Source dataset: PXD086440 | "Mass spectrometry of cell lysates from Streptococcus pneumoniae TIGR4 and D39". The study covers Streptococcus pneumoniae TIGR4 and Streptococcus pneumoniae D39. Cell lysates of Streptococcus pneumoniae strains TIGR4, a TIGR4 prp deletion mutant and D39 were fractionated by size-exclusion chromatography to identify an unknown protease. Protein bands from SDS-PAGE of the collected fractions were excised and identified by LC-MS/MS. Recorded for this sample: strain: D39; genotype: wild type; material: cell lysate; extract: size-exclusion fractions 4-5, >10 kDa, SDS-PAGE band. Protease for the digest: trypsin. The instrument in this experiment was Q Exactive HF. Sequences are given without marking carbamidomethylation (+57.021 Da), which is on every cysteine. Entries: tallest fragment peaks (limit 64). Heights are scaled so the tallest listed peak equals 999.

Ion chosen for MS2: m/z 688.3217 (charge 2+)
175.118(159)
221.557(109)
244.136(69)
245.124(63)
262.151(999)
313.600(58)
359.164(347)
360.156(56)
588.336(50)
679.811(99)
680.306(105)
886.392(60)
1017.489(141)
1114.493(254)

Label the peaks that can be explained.
175.12: y1, 244.14: b2, 245.12: y2-NH3, 262.15: y2, 359.16: b3, 360.16: y3-NH3, 679.81: precursor-NH3^2, 680.31: precursor-NH3^2 13C, 886.39: b7, 1017.49: y8, 1114.49: b9

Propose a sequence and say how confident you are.
RSDHNFELDSR (confidence 0.99)